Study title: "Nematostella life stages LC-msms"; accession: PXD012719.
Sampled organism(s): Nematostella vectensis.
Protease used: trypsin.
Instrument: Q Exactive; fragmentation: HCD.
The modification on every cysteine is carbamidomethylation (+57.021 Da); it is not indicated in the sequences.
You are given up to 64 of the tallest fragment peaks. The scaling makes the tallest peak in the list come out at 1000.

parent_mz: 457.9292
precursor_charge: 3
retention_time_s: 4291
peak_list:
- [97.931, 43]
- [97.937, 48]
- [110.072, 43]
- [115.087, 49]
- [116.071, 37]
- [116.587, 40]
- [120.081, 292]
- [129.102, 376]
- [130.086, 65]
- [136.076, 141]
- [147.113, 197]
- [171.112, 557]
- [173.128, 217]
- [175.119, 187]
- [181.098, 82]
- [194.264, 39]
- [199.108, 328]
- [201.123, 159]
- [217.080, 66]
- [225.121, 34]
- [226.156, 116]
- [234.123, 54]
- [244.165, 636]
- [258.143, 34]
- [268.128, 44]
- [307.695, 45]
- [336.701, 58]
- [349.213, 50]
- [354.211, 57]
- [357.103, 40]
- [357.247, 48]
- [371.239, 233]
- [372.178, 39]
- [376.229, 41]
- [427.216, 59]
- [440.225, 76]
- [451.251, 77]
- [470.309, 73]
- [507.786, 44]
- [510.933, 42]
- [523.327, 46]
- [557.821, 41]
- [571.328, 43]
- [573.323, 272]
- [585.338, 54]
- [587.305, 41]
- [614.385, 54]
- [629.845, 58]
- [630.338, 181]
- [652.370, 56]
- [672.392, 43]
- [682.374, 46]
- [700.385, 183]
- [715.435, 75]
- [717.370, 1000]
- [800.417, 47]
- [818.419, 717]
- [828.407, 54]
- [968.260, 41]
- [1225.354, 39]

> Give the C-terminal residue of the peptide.
Lysine (K).

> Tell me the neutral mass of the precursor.
The expression (m/z − 1.00728) × 3 evaluates to 1370.766 Da.

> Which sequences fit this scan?
* LSKEELVSEIPK (confidence 0.99)

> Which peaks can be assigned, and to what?
y1-H2O (129.10), y1-NH3 (130.09), y1 (147.11), a2 (173.13), b2 (201.12), y2-H2O (226.16), y2 (244.17), y6++ (336.70), y3 (357.25), internal-EEL (372.18), internal-SEIP (427.22), y5 (573.32), b5 (587.31), y11++ (629.85), y6 (672.39), b6-H2O (682.37), b6 (700.39)

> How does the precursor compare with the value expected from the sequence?
The calculated value is m/z 457.9292, and the resulting error is +0.1 ppm.

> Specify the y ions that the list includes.
y1, y2, y3, y5, y6 and y11.

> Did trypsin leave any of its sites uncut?
Yes, 1: after K3.